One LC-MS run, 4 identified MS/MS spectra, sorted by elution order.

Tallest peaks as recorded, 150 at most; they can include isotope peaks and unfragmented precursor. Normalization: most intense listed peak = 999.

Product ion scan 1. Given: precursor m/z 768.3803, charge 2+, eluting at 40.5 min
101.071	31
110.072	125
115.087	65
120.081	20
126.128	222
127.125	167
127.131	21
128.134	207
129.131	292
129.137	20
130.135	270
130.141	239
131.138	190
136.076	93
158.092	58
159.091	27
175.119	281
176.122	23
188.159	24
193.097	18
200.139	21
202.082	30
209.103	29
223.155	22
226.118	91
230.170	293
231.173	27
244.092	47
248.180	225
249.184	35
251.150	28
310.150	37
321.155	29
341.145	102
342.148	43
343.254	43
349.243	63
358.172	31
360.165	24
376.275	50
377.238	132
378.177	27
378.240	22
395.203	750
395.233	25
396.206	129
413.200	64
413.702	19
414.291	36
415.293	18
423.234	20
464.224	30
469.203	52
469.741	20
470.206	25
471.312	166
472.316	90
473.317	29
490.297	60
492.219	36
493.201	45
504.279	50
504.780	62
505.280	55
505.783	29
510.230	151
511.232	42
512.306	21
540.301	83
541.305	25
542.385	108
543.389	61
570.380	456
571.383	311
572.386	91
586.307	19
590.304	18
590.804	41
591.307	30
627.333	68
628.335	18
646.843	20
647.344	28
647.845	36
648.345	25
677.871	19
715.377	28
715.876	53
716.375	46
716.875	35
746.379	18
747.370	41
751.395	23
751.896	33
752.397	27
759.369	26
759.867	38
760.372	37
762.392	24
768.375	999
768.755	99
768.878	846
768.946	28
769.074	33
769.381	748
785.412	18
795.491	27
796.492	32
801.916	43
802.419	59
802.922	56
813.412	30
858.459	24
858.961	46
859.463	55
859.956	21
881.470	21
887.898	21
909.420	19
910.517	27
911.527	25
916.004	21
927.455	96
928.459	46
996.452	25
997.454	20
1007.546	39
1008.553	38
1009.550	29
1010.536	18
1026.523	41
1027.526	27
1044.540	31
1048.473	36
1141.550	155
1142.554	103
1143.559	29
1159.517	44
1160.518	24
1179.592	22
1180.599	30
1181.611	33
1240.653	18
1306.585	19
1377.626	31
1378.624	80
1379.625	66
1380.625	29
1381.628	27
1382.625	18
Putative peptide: [+229.1629]-FYSWNVN[+0.9840]GYR, 99%
PTMs: a TMT 6/10/11-plex tag on the N-terminus and deamidation on N7
Source protein: Exodeoxyribonuclease III (xth, A0A6P1ZCX0)
Ion assignments:
| m/z | ion |
|---|---|
| 120.081 | immonium F |
| 126.128 | reporter ion |
| 127.125 | reporter ion |
| 127.131 | reporter ion |
| 128.134 | reporter ion |
| 129.131 | reporter ion |
| 129.137 | reporter ion |
| 130.135 | reporter ion |
| 130.141 | reporter ion |
| 131.138 | reporter ion |
| 136.076 | immonium Y |
| 158.092 | y1-NH3 |
| 159.091 | immonium W |
| 175.119 | y1 |
| 176.122 | y1 isotope |
| 230.170 | tag ion |
| 231.173 | tag ion isotope |
| 321.155 | y2-NH3 |
| 349.243 | a1 |
| 377.238 | b1 |
| 378.177 | y3-NH3 |
| 378.240 | b1 isotope |
| 395.203 | y3 |
| 396.206 | y3 isotope |
| 492.219 | y4-H2O |
| 493.201 | y4-NH3 |
| 510.230 | y4 |
| 511.232 | y4 isotope |
| 512.306 | a2 |
| 540.301 | b2 |
| 541.305 | b2 isotope |
| 627.333 | b3 |
| 628.335 | b3 isotope |
| 759.369 | parent-H2O++ |
| 759.867 | parent-NH3++ |
| 760.372 | parent-NH3++ isotope |
| 768.375 | parent++ |
| 768.878 | parent++ isotope |
| 769.381 | parent++ 2nd isotope |
| 785.412 | a4 |
| 813.412 | b4 |
| 909.420 | y7 |
| 927.455 | b5 |
| 928.459 | b5 isotope |
| 996.452 | y8 |
| 997.454 | y8 isotope |
| 1026.523 | b6 |
| 1027.526 | b6 isotope |
| 1141.550 | b7 |
| 1142.554 | b7 isotope |
| 1143.559 | b7 2nd isotope |
| 1159.517 | y9 |
| 1160.518 | y9 isotope |

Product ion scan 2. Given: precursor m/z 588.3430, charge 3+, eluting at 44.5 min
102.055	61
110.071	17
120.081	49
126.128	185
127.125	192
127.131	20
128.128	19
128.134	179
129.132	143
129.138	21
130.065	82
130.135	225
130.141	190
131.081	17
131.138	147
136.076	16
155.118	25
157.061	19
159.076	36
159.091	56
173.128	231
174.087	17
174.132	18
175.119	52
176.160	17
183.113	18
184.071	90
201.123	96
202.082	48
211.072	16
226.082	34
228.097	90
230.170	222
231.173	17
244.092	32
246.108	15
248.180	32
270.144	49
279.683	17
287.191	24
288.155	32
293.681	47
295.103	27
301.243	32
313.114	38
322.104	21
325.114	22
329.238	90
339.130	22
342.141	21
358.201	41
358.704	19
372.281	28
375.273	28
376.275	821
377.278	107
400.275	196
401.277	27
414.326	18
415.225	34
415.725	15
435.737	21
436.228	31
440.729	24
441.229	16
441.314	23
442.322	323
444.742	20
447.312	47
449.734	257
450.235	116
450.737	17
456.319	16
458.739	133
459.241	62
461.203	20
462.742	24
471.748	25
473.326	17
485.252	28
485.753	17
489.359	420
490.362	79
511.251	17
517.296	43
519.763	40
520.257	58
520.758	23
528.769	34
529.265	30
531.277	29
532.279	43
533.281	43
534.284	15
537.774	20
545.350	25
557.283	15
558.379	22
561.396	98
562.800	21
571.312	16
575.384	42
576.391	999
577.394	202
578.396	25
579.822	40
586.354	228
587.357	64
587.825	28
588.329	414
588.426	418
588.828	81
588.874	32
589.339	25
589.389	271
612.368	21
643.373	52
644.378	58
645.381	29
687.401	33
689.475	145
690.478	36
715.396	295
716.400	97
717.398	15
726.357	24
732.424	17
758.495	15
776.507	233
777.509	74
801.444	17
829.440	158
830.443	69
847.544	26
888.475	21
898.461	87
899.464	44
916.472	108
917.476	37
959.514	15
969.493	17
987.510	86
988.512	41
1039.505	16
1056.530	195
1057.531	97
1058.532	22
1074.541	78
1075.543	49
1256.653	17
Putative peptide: [+229.1629]-GLWENSASISLK[+229.1629], 99%
PTMs: a TMT 6/10/11-plex tag on the N-terminus and a TMT 6/10/11-plex tag on K12
Source protein: Neelaredoxin (DQK91_14115, A0A6P1ZET7)
Cleavage: one end was not made by the enzyme
Ion assignments:
| m/z | ion |
|---|---|
| 102.055 | immonium E |
| 126.128 | reporter ion |
| 127.125 | reporter ion |
| 127.131 | reporter ion |
| 128.128 | reporter ion |
| 128.134 | reporter ion |
| 129.132 | reporter ion |
| 129.138 | reporter ion |
| 130.135 | reporter ion |
| 130.141 | reporter ion |
| 131.081 | internal SA-CO |
| 131.138 | reporter ion |
| 159.076 | internal SA |
| 159.091 | immonium W |
| 173.128 | internal SI-CO |
| 174.087 | internal NS-CO |
| 174.132 | internal SI-CO isotope |
| 183.113 | internal SI-H2O |
| 184.071 | internal NS-H2O |
| 201.123 | internal SI |
| 202.082 | internal NS |
| 226.082 | internal EN-H2O |
| 228.097 | internal SAS-H2O |
| 230.170 | tag ion |
| 231.173 | tag ion isotope |
| 244.092 | internal EN |
| 246.108 | internal SAS |
| 270.144 | internal SIS-H2O |
| 287.191 | b1 |
| 288.155 | internal SIS |
| 372.281 | a2 |
| 376.275 | y1 |
| 377.278 | y1 isotope |
| 400.275 | b2 |
| 401.277 | b2 isotope |
| 489.359 | y2 |
| 490.362 | y2 isotope |
| 558.379 | y3-H2O |
| 576.391 | y3 |
| 577.394 | y3 isotope |
| 578.396 | y3 2nd isotope |
| 586.354 | b3 |
| 587.357 | b3 isotope |
| 687.401 | a4 |
| 689.475 | y4 |
| 690.478 | y4 isotope |
| 715.396 | b4 |
| 716.400 | b4 isotope |
| 717.398 | b4 2nd isotope |
| 758.495 | y5-H2O |
| 776.507 | y5 |
| 777.509 | y5 isotope |
| 801.444 | a5 |
| 829.440 | b5 |
| 830.443 | b5 isotope |
| 847.544 | y6 |
| 888.475 | a6 |
| 898.461 | b6-H2O |
| 899.464 | b6-H2O isotope |
| 916.472 | b6 |
| 917.476 | b6 isotope |
| 959.514 | a7 |
| 969.493 | b7-H2O |
| 987.510 | b7 |
| 988.512 | b7 isotope |
| 1056.530 | b8-H2O |
| 1057.531 | b8-H2O isotope |
| 1058.532 | b8-H2O 2nd isotope |
| 1074.541 | b8 |
| 1075.543 | b8 isotope |
| 1256.653 | b10-H2O |

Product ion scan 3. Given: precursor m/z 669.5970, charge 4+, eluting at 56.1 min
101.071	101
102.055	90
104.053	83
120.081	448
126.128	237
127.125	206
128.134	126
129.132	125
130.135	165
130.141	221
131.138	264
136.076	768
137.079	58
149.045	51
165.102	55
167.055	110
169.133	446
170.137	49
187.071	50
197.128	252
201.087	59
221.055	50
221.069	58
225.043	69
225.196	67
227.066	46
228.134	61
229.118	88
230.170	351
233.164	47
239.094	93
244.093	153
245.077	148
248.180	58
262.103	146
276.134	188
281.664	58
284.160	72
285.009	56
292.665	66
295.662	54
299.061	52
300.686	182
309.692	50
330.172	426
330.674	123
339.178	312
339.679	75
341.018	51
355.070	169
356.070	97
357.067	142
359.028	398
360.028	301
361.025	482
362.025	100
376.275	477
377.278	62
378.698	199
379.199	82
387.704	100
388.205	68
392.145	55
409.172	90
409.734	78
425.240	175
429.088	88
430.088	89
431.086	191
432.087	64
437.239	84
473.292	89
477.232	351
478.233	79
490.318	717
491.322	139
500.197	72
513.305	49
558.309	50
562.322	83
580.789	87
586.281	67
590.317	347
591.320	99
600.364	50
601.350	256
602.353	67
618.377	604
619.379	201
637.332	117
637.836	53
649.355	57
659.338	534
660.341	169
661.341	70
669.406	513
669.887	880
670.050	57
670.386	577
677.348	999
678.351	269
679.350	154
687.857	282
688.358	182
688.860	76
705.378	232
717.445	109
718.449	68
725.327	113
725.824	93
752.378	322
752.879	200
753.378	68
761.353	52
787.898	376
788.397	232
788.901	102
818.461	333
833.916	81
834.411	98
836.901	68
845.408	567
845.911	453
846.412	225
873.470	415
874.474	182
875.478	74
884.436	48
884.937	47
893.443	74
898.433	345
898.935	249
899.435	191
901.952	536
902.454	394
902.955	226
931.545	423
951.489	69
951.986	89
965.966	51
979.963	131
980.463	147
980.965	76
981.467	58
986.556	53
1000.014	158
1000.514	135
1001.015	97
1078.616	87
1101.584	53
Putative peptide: [+229.1629]-SC[+57.0215]LSPVLDAETLEEYVQNK[+229.1629], carrying a sodium ion in place of a proton (+21.982 Da) at an undetermined site, 90%
Ion assignments:
| m/z | ion |
|---|---|
| 101.071 | immonium Q |
| 102.055 | immonium E |
| 126.128 | reporter ion |
| 127.125 | reporter ion |
| 128.134 | reporter ion |
| 129.132 | reporter ion |
| 130.135 | reporter ion |
| 130.141 | reporter ion |
| 131.138 | reporter ion |
| 136.076 | immonium Y |
| 137.079 | immonium Y isotope |
| 169.133 | internal PV-CO |
| 170.137 | internal PV-CO isotope |
| 187.071 | internal DA |
| 197.128 | internal PV |
| 201.087 | internal AE |
| 228.134 | internal VQ |
| 229.118 | internal LD |
| 230.170 | tag ion |
| 284.160 | internal SPV |
| 309.692 | y3++ |
| 376.275 | y1 |
| 377.278 | y1 isotope |
| 425.240 | internal PVLD |
| 473.292 | y2-NH3 |
| 477.232 | b2 |
| 478.233 | b2 isotope |
| 490.318 | y2 |
| 491.322 | y2 isotope |
| 562.322 | a3 |
| 580.789 | y7++ |
| 590.317 | b3 |
| 591.320 | b3 isotope |
| 600.364 | y3-H2O |
| 601.350 | y3-NH3 |
| 602.353 | y3-NH3 isotope |
| 618.377 | y3 |
| 619.379 | y3 isotope |
| 637.332 | y8++ |
| 637.836 | y8++ isotope |
| 649.355 | a4 |
| 659.338 | b4-H2O |
| 660.341 | b4-H2O isotope |
| 661.341 | b4-H2O 2nd isotope |
| 677.348 | b4 |
| 678.351 | b4 isotope |
| 679.350 | b4 2nd isotope |
| 687.857 | y9++ |
| 688.358 | y9++ isotope |
| 688.860 | y9++ 2nd isotope |
| 717.445 | y4 |
| 718.449 | y4 isotope |
| 752.378 | y10++ |
| 752.879 | y10++ isotope |
| 753.378 | y10++ 2nd isotope |
| 787.898 | y11++ |
| 788.397 | y11++ isotope |
| 788.901 | y11++ 2nd isotope |
| 836.901 | y12-NH3++ |
| 845.408 | y12++ |
| 845.911 | y12++ isotope |
| 846.412 | y12++ 2nd isotope |
| 873.470 | b6 |
| 874.474 | b6 isotope |
| 875.478 | b6 2nd isotope |
| 893.443 | y13-NH3++ |
| 901.952 | y13++ |
| 902.454 | y13++ isotope |
| 902.955 | y13++ 2nd isotope |
| 951.489 | y14++ |
| 951.986 | y14++ isotope |
| 986.556 | b7 |
| 1000.014 | y15++ |
| 1000.514 | y15++ isotope |
| 1001.015 | y15++ 2nd isotope |
| 1101.584 | b8 |

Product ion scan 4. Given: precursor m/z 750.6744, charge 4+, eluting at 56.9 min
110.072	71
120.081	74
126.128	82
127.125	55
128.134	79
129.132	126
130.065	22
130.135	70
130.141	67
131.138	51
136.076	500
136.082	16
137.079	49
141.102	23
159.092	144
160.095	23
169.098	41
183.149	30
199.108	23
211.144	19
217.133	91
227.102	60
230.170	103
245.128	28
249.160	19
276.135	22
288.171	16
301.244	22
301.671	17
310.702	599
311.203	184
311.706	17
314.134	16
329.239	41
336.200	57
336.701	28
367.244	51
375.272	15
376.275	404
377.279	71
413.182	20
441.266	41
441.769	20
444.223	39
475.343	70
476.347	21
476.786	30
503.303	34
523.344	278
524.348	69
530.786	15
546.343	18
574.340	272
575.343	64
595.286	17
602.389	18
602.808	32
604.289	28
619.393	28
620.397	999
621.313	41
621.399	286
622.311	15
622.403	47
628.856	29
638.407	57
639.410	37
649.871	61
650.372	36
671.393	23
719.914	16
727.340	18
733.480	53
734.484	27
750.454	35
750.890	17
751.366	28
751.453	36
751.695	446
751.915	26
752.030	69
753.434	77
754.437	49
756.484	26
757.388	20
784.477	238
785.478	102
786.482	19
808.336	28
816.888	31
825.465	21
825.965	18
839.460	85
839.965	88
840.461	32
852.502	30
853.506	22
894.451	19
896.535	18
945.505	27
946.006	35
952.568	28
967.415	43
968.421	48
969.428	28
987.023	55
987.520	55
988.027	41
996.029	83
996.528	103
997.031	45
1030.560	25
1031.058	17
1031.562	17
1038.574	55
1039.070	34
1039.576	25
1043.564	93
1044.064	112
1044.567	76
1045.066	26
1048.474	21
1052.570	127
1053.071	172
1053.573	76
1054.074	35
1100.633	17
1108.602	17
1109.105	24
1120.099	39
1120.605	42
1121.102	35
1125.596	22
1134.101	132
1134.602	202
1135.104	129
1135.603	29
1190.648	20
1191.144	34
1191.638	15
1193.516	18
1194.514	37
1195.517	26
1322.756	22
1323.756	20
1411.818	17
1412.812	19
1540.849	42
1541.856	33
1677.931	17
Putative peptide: [+229.1629]-VSSAPLPAFQAIEHPDTLYLPFK[+229.1629], 99%
PTMs: a TMT 6/10/11-plex tag on the N-terminus and a TMT 6/10/11-plex tag on K23
Source protein: Amino acid ABC transporter substrate-binding protein (DQK91_17565, A0A6P1ZCS0)
Cleavage: one end was not made by the enzyme
Ion assignments:
| m/z | ion |
|---|---|
| 110.072 | immonium H |
| 120.081 | immonium F |
| 126.128 | reporter ion |
| 127.125 | reporter ion |
| 128.134 | reporter ion |
| 129.132 | reporter ion |
| 130.135 | reporter ion |
| 130.141 | reporter ion |
| 131.138 | reporter ion |
| 136.076 | immonium Y |
| 137.079 | immonium Y isotope |
| 141.102 | internal AP-CO |
| 169.098 | internal AP |
| 183.149 | internal PL-CO |
| 211.144 | internal PL |
| 217.133 | internal PF-CO |
| 230.170 | tag ion |
| 245.128 | internal PF |
| 276.135 | internal FQ |
| 301.244 | a1 |
| 310.702 | y3++ |
| 311.203 | y3++ isotope |
| 311.706 | y3++ 2nd isotope |
| 314.134 | internal PDT |
| 329.239 | b1 |
| 367.244 | y4++ |
| 376.275 | y1 |
| 377.279 | y1 isotope |
| 444.223 | internal PAFQ |
| 503.303 | b3 |
| 523.344 | y2 |
| 524.348 | y2 isotope |
| 546.343 | a4 |
| 574.340 | b4 |
| 575.343 | b4 isotope |
| 602.389 | y3-H2O |
| 620.397 | y3 |
| 621.399 | y3 isotope |
| 622.403 | y3 2nd isotope |
| 671.393 | b5 |
| 733.480 | y4 |
| 734.484 | y4 isotope |
| 756.484 | a6 |
| 784.477 | b6 |
| 785.478 | b6 isotope |
| 786.482 | b6 2nd isotope |
| 839.460 | b14++ |
| 839.965 | b14++ isotope |
| 840.461 | b14++ 2nd isotope |
| 945.505 | b16++ |
| 946.006 | b16++ isotope |
| 952.568 | b8 |
| 987.023 | b17-H2O++ |
| 987.520 | b17-H2O++ isotope |
| 988.027 | b17-H2O++ 2nd isotope |
| 996.029 | b17++ |
| 996.528 | b17++ isotope |
| 997.031 | b17++ 2nd isotope |
| 1043.564 | b18-H2O++ |
| 1044.064 | b18-H2O++ isotope |
| 1044.567 | b18-H2O++ 2nd isotope |
| 1045.066 | b18-H2O++ 3rd isotope |
| 1052.570 | b18++ |
| 1053.071 | b18++ isotope |
| 1053.573 | b18++ 2nd isotope |
| 1054.074 | b18++ 3rd isotope |
| 1108.602 | y17++ |
| 1109.105 | y17++ isotope |
| 1125.596 | b19-NH3++ |
| 1134.101 | b19++ |
| 1134.602 | b19++ isotope |
| 1135.104 | b19++ 2nd isotope |
| 1135.603 | b19++ 3rd isotope |
| 1190.648 | b20++ |
| 1191.144 | b20++ isotope |
| 1191.638 | b20++ 2nd isotope |
| 1322.756 | y9 |
| 1323.756 | y9 isotope |
| 1411.818 | b12 |
| 1412.812 | b12 isotope |
| 1540.849 | b13 |
| 1541.856 | b13 isotope |
| 1677.931 | b14 |

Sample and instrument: The sample material stems from Oceanidesulfovibrio marinus. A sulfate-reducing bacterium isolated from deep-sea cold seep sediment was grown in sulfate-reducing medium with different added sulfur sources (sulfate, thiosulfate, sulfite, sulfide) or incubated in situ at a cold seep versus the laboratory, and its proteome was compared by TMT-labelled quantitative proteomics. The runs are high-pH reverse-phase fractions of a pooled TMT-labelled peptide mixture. Sample conditions: run type: fraction series; strain: CS1; material: cells. Protease used: trypsin. Spectra were recorded on Q Exactive Plus using HCD fragmentation.